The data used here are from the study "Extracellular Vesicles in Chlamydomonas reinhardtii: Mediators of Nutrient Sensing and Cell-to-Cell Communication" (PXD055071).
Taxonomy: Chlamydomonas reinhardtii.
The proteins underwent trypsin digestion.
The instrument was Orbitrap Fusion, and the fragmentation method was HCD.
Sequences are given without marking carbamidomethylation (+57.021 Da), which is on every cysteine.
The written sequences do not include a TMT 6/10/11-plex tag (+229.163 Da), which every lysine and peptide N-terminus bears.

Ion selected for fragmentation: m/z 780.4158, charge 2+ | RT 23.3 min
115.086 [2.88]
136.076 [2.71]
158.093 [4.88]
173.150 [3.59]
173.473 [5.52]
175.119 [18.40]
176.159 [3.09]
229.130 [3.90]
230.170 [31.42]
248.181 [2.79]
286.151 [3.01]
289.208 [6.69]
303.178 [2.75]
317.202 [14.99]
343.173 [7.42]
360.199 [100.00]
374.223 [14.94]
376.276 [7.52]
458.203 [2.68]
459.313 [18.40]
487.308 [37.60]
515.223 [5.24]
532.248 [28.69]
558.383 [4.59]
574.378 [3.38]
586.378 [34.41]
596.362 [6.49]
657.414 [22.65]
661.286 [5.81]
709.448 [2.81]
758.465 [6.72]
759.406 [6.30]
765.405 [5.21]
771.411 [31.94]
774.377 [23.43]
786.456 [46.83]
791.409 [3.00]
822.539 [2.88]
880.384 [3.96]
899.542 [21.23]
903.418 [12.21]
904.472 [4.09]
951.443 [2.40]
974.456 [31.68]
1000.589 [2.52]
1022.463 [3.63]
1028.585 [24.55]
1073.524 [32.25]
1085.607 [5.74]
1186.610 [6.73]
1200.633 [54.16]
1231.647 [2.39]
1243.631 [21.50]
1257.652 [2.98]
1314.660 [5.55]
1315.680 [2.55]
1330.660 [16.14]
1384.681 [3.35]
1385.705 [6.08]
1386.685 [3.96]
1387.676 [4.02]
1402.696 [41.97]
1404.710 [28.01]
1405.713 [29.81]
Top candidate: SGIVAELEGDGGAR (prob. 99%)
Modified residues: only the fixed ones
Elemental formula: C62[13C]4H111N18[15N]O24
Monoisotopic mass: 1558.8154 Da
Precursor mass error: +1.1 ppm
Cleavages seen: 12 of 13
Taxon: Chlamydomonas reinhardtii
Precursor neutral mass: 1558.817 Da
Stretches of unproven order: G12-A13
Fragment matches: {"158.09": "y1-NH3", "175.12": "y1", "229.13": "y2-NH3", "230.17": "intact tag", "286.15": "y3-NH3", "289.21": "a1", "303.18": "y3", "317.20": "b1", "343.17": "y4-NH3", "360.20": "y4", "374.22": "b2", "458.20": "y5-NH3", "459.31": "a3", "487.31": "b3", "515.22": "y6-NH3", "532.25": "y6", "558.38": "a4", "586.38": "b4", "657.41": "b5", "661.29": "y7", "758.47": "a6", "771.41": "precursor-H2O^2+", "774.38": "y8", "786.46": "b6", "899.54": "b7", "903.42": "y9", "974.46": "y10", "1000.59": "a8", "1028.59": "b8", "1073.52": "y11", "1085.61": "b9", "1186.61": "y12", "1200.63": "b10", "1243.63": "y13", "1257.65": "b11", "1385.71": "b13"}